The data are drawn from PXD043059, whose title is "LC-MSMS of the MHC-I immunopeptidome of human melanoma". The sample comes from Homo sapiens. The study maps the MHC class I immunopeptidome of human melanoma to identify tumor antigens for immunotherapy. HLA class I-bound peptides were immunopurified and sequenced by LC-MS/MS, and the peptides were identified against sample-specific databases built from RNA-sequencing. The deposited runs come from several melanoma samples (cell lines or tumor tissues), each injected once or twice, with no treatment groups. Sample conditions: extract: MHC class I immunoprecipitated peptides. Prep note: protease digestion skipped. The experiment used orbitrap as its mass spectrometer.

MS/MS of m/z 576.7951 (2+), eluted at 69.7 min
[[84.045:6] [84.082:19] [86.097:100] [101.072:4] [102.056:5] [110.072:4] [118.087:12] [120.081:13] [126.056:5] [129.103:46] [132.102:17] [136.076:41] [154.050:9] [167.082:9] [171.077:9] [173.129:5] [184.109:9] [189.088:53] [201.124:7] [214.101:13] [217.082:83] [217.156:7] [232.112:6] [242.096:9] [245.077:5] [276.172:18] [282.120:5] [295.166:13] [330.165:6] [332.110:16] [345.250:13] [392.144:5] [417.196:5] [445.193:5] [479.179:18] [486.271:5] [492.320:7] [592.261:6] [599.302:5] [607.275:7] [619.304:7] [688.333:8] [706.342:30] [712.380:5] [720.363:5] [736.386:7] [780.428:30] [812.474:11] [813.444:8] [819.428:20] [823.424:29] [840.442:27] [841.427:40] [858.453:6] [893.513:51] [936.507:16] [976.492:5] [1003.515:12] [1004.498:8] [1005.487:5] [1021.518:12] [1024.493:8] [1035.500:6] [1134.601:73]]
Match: SEISDEFKVV
Assignment confidence: 99%
Alternative assignments: -
Modifications: none; Mass error: +4.0 ppm; Intensity explained: 41%; Precursor neutral mass: 1151.576 Da; Order not shown by the fragments: S1-E2, D5-E6
Matched peaks:
immonium E-18: 84.045
immonium K-17: 84.082
immonium L/I: 86.097
immonium E: 102.056
y1: 118.087
immonium F: 120.081
a2: 189.088
b2: 217.082
y2: 217.156
b3: 330.165
internal SDE: 332.110
y3: 345.250
internal DEF: 392.144
b4: 417.196
internal EISD: 445.193
internal SDEF: 479.179
y4: 492.320
y6: 736.386
y7: 823.424
y8: 936.507
b9: 1035.500